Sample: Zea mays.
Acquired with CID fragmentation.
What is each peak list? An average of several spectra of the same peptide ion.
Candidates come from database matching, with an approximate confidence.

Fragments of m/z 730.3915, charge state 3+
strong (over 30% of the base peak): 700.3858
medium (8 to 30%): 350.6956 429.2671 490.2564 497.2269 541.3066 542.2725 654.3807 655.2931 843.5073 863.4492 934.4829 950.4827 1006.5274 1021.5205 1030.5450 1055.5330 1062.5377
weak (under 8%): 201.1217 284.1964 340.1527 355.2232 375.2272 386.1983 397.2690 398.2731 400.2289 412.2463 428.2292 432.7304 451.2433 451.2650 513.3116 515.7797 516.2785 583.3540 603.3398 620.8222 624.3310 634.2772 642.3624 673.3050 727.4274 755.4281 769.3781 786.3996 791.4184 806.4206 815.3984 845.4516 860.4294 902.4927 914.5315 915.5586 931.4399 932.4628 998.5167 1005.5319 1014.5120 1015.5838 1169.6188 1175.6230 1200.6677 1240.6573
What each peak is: 375.2272 is y3 +TVR; 490.2564 is y4 +D; 603.3398 is y5 +I; 700.3858 is y6 +P; 350.6956 is y6 2+; 863.4492 is y7 +Y; 950.4827 is y8 +S; 1021.5205 is y9 +A; 428.2292 is b4; 541.3066 is b5 +L; 654.3807 is b6 +I; 755.4281 is b7 +T; 998.5167 is b10 +N(+0.98)GA; 1055.5330 is b11 +G; 845.4516 is y7-H2O; 932.4628 is y8-H2O; 400.2289 is a4; 513.3116 is a5; 201.1217 is internal TV
Best hit: ALGWLITN(+0.98)GAGLASYPIDTVR
Probability: 0.99
Matched intensity: 50%
Bonds covered: 13 of 20
Residues whose order the peaks leave open: A1-W4, N8-A10, T19-R21